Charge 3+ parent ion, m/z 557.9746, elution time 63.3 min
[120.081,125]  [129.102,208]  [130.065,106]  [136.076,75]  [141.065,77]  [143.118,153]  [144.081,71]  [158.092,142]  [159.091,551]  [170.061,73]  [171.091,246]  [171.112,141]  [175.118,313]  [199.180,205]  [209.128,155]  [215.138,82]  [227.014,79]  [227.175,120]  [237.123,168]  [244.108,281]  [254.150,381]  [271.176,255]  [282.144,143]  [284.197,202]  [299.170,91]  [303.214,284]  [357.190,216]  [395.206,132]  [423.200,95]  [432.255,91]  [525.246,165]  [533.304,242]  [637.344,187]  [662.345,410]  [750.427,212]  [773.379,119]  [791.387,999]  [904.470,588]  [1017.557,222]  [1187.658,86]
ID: (+57.02)-QLWGLLIEETEKR, probability 0.50
Precursor neutral mass: 1670.902 Da
Fragment assignments: 143.118 is internal-GL-CO | 158.092 is a1+ | 159.091 is imm W | 171.112 is internal-GL | 175.118 is y1+ | 199.180 is internal-LL-CO | 227.175 is internal-LL | 244.108 is internal-WG | 271.176 is a2+ | 282.144 is b2-NH3+ | 284.197 is internal-GLL | 299.170 is b2+ | 303.214 is y2+ | 357.190 is internal-LWG | 432.255 is y3+ | 525.246 is b4-NH3+ | 533.304 is y4+ | 637.344 is b5-H2O+ | 662.345 is y5+ | 750.427 is b6-H2O+ | 773.379 is y6-H2O+ | 791.387 is y6+ | 904.470 is y7+ | 1017.557 is y8+ | 1187.658 is y10+

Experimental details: Organism(s): Homo sapiens. The sample: strain: HepG2-NTCP-K7; material: cell extract; time: 5 min; extract: streptavidin bead pull-down, urea elution. Protein cleavage by trypsin. The measurements used Orbitrap Exploris 480 as the mass spectrometer and HCD for fragmentation.